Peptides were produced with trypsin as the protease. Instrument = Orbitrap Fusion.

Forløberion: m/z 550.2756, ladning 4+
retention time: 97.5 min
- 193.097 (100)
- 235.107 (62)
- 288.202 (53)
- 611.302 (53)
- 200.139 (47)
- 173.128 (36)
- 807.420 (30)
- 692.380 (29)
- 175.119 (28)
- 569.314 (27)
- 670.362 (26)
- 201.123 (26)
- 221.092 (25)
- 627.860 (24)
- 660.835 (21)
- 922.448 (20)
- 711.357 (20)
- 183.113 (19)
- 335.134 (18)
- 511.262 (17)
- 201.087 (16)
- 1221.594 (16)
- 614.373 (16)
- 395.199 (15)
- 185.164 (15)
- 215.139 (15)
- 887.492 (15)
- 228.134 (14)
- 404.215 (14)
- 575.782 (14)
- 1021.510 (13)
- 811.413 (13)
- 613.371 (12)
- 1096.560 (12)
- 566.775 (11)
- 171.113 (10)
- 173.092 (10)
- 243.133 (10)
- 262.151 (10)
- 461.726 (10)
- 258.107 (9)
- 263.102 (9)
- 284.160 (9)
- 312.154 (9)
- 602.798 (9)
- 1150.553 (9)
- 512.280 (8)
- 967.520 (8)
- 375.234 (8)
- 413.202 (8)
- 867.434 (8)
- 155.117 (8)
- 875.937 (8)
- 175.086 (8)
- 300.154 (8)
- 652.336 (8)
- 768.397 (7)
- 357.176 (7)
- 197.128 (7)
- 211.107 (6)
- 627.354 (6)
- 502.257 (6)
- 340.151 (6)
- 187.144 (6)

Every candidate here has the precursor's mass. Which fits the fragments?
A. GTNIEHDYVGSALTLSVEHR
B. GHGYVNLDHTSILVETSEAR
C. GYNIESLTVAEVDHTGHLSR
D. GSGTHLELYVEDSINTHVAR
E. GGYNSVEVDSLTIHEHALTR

Option C. b and y ion matches: 1 for A, 1 for B, 21 for C, 1 for D and 1 for E.

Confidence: very strong
Ions assigned:
| m/z | ion |
|---|---|
| 171.113 | internal VA |
| 173.092 | internal AE-CO |
| 173.128 | internal SL-CO |
| 175.119 | y1 |
| 183.113 | internal SL-H2O |
| 187.144 | internal LT-CO |
| 193.097 | a2 |
| 197.128 | internal LT-H2O |
| 200.139 | internal NI-CO |
| 201.087 | internal AE |
| 201.123 | internal SL |
| 215.139 | internal LT |
| 221.092 | b2 |
| 228.134 | internal NI |
| 243.133 | internal IE |
| 262.151 | y2 |
| 300.154 | internal VAE |
| 335.134 | b3 |
| 357.176 | internal NIE |
| 375.234 | y3 |
| 395.199 | internal GHLS |
| 404.215 | y7++ |
| 461.726 | y8++ |
| 502.257 | y9-H2O++ |
| 511.262 | y9++ |
| 566.775 | y10-H2O++ |
| 569.314 | y5 |
| 575.782 | y10++ |
| 611.302 | y11++ |
| 660.835 | y12++ |
| 670.362 | y6 |
| 711.357 | y13++ |
| 807.420 | y7 |
| 811.413 | y15++ |
| 875.937 | y16++ |
| 922.448 | y8 |
| 1021.510 | y9 |
| 1150.553 | y10 |
| 1221.594 | y11 |